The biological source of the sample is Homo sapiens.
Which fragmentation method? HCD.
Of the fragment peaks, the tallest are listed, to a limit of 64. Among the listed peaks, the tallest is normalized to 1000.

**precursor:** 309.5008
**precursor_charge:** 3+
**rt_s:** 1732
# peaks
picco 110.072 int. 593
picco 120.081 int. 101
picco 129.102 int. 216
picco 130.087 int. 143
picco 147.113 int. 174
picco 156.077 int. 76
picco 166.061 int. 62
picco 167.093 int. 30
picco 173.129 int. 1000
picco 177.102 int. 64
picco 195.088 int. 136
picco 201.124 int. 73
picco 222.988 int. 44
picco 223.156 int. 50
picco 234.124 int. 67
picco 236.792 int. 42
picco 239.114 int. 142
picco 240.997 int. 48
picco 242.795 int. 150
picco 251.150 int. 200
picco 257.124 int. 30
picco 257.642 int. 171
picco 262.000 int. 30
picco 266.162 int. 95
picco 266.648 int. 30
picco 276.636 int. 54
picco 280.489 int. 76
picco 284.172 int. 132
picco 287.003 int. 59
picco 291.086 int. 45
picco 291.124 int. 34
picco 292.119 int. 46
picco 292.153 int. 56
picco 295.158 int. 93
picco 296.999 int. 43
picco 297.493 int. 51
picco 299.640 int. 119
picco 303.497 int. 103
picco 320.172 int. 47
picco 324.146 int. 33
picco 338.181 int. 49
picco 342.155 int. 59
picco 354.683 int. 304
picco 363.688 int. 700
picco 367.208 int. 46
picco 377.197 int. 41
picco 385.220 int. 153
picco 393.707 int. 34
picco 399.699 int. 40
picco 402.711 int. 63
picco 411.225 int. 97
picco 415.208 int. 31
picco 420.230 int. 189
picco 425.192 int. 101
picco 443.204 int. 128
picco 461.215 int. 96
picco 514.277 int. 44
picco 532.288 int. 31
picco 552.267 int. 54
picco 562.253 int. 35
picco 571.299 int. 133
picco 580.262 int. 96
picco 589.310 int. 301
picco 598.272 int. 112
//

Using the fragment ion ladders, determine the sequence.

A precursor at m/z 309.5008 with charge 3+ means a neutral mass of 925.481 Da.

y ladder (C-terminus first), start = water + proton (19.018):
y1 147.113: +128.095 = K
y2 284.172: +137.059 = H
y3 385.220: +101.048 = T
y4 532.288: +147.068 = F
y5 589.310: +57.022 = G
From the last y ion up to MH+: 337.18 = an unread stretch

b ladder, starting at 1.007 for a proton, read from the N-terminus:
b2 201.124: +200.117 = a gap that fits L/I + S, or T + V (order open)
b3 338.181: +137.057 = H

That gives [200.117]HGFTHK; these steps do not settle the rest.

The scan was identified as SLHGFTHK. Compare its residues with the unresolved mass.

SL accounts for the 200.117 gap (calc. 200.116).
Its calculated mass is 925.477 Da, and the precursor gives 925.481.

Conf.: almost certain, 99%
Peak identities: 110.07 -> imm. H, 120.08 -> imm. F, 129.10 -> y1-H2O+, 130.09 -> y1-NH3+, 147.11 -> y1+, 167.09 -> int HG-CO, 173.13 -> a2+, 195.09 -> int HG, 201.12 -> b2+, 223.16 -> int LH-CO, 239.11 -> int TH, 242.80 -> y6+++, 251.15 -> int LH, 257.64 -> y4-H2O++, 266.16 -> y2-H2O+, 266.65 -> y4++, 280.49 -> y7+++, 284.17 -> y2+, 295.16 -> y5++, 303.50 -> prec-H2O+++, 320.17 -> b3-H2O+, 338.18 -> b3+, 342.16 -> int HGF, 354.68 -> y6-H2O++, 363.69 -> y6++, 367.21 -> y3-H2O+, 377.20 -> b4-H2O+, 385.22 -> y3+, 411.23 -> y7-H2O++, 420.23 -> y7++, 443.20 -> int HGFT, 514.28 -> y4-H2O+, 532.29 -> y4+, 571.30 -> y5-H2O+, 589.31 -> y5+